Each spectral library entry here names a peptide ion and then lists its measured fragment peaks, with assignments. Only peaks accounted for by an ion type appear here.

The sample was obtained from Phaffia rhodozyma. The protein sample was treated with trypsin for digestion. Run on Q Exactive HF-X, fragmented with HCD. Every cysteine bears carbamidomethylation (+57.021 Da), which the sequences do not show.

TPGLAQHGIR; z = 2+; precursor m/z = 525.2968
110.072[0.136] immonium H; 155.081[0.134] internal-PG; 171.113[0.288] a2; 175.119[0.438] y1; 199.108[0.183] b2;
256.129[0.205] b3; 268.165[0.100] internal-PGL; 345.224[0.170] y3; 426.245[0.215] y8++; 474.772[1.000] y9++;
482.282[0.242] y4; 516.290[0.145] precursor-H2O++; 610.342[0.222] y5; 681.378[0.539] y6; 794.463[0.118] y7;
851.484[0.560] y8
Estimated confidence: 0.99